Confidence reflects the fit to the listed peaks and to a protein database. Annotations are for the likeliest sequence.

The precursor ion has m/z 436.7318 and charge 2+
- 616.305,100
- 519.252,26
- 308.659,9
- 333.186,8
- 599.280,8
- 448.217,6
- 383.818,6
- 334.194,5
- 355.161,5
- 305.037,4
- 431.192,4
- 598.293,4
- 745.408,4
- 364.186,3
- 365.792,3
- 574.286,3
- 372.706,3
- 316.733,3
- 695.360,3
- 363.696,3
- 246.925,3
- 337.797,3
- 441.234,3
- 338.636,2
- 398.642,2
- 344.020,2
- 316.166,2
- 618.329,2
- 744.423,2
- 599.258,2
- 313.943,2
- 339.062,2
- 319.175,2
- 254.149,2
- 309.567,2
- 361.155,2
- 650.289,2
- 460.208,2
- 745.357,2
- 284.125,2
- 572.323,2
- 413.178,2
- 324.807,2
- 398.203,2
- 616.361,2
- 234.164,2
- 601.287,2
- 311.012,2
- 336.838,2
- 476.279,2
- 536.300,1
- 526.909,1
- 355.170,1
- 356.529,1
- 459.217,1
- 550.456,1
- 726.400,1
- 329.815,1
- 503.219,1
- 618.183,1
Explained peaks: 616.305: y6+; 519.252: y5+; 308.659: y6++; 333.186: y3+; 599.280: y6-NH3+; 448.217: y4+; 355.161: internal PADA; 431.192: y4-NH3+; 598.293: y6-H2O+; 364.186: y7-NH3++; 372.706: y7++; 363.696: y7-H2O++; 316.166: y3-NH3+; 284.125: internal PAD; 726.400: y7-H2O+
Putative peptide: GAKPADASR, 0.99
Precursor mass error: -2.4 ppm | Share of listed intensity explained: 66% | Cleavages seen: 5 of 8 | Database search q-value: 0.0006 | From protein: 4-hydroxyphenylpyruvate dioxygenase (CCNA_02616, A0A0H3CB33) | Taxon: Caulobacter vibrioides | Order not fixed by the main ion series: G1-A2, A7-R9

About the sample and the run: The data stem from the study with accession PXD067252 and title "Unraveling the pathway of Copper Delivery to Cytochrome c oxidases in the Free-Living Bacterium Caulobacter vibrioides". Species: Caulobacter vibrioides NA1000. Recorded for this sample: strain: NA1000; material: whole cells. Protease used: trypsin. What were the spectra measured on? timsTOF Pro.